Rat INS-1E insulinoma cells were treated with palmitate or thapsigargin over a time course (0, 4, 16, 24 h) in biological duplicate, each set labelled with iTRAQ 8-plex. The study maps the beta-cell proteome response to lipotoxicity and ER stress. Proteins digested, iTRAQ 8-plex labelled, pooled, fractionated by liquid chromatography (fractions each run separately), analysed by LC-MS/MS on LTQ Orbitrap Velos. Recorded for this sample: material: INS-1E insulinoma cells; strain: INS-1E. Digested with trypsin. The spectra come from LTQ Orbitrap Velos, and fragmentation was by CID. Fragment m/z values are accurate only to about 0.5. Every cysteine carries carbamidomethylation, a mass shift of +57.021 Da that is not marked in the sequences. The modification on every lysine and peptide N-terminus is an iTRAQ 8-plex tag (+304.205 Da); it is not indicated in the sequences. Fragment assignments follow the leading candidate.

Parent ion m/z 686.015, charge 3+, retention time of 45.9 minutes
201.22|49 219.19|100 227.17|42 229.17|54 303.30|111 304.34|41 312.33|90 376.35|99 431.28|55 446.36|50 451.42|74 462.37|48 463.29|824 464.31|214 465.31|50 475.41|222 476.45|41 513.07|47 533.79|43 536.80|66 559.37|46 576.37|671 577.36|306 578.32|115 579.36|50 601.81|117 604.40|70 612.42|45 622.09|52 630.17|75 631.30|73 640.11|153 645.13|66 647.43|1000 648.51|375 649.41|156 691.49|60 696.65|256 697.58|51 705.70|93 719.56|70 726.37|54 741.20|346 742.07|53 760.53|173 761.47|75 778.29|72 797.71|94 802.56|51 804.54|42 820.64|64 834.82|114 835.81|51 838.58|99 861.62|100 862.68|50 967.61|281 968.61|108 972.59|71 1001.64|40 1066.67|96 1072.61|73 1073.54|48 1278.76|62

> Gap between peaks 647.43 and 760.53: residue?
The spacing comes out at 113.10. That corresponds to leucine or isoleucine (L/I), residue mass 113.08.

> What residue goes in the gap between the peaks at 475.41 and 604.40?
The gap comes to 128.99. The residue that fits is glutamate (E), residue mass 129.04.

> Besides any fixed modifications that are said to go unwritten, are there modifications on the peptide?
Reportable modification: yes; oxidation on M6.

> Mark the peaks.
303.30  y2
463.29  y3
576.37  y4
647.43  y5
760.53  y6
861.62  y7
431.28  y7++
376.35  b1
475.41  b2
604.40  b3
719.56  b4
820.64  b5
967.61  b6
1066.67  b7
533.79  b7++
705.70  b10++
741.20  b11++
797.71  b12++
446.36  y3-NH3
559.37  y4-NH3
972.59  y8-H2O
1072.61  y9-NH3
802.56  b5-H2O
1278.76  b9-H2O
640.11  b9-H2O++
696.65  b10-H2O++
691.49  a4
464.31  y3 13C
476.45  b2 13C
577.36  y4 13C
648.51  y5 13C
761.47  y6 13C
862.68  y7 13C
968.61  b6 13C
1073.54  y9-NH3 13C

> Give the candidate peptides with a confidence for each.
AVEDTM(ox)VETIALCQR, 99%

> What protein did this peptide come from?
VPS8 subunit of CORVET complex (Vps8, A0A8I5XWN5, Rattus norvegicus), residues 1113 to 1127; the same sequence is also encoded elsewhere (other genes: 1).

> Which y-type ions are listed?
y2, y3, y4, y5, y6 and y7.